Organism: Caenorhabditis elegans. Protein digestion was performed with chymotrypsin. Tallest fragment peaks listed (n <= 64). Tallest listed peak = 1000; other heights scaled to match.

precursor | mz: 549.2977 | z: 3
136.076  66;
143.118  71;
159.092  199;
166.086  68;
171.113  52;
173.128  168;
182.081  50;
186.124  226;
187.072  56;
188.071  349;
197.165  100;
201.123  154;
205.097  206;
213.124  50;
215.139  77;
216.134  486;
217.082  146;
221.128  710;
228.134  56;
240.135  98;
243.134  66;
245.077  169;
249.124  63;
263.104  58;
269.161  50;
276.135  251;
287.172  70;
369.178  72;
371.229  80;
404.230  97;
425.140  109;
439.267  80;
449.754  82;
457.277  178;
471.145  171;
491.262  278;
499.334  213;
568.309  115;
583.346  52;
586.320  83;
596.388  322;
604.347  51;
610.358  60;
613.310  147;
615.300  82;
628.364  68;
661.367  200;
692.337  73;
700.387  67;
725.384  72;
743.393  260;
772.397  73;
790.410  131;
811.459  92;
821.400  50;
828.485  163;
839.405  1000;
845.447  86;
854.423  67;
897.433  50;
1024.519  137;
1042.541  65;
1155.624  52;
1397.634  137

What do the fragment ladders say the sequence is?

Since the precursor at m/z 549.2977 has charge 3+, its neutral mass is 1644.871 Da.

Stepping through the y ions from the C-terminus, beginning from water plus a proton (19.018):
y1 205.097: +186.079 = W
y2 276.135: +71.038 = A
y3 404.230: +128.095 = K
y4 491.262: +87.032 = S
y5 604.347: +113.085 = L/I
y6 661.367: +57.020 = G
y7 790.410: +129.043 = E
Final y -> MH+: 855.47 = residues not identified by this step

b ladder, starting at 1.007 for a proton, read from the N-terminus:
b(n) 371.229: +370.222 = residues not identified by this step
b(n) 628.364: +257.135 = a gap consistent with A + W, or E + K, or R + T
b(n) 743.393: +115.029 = D
b(n) 1042.541: +299.148 = a gap consistent with L/I + W
b(n) 1155.624: +113.083 = L/I

Between the cleavages of b 743.393 and y 790.410, by the precursor mass: 113.08 = L/I

So far the sequence reads [370.222 Da][257.135 Da]DLEGLSKAW, with masses in place of the unread parts. L is written for L/I.

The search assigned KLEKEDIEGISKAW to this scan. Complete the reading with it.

370.222: KLE, 370.222 by calculation
257.135: KE, 257.138 by calculation
Peptide mass: 1644.872 Da (calculated).

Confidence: confident
Peak assignments: 159.092 [imm. W]; 205.097 [y1+]; 269.161 [int(SKA-H2O)]; 276.135 [y2+]; 287.172 [int(SKA)]; 371.229 [b3+]; 404.230 [y3+]; 491.262 [y4+]; 604.347 [y5+]; 610.358 [b5-H2O+]; 628.364 [b5+]; 661.367 [y6+]; 725.384 [b6-H2O+]; 743.393 [b6+]; 772.397 [y7-H2O+]; 790.410 [y7+]; 1042.541 [b9+]; 1155.624 [b10+]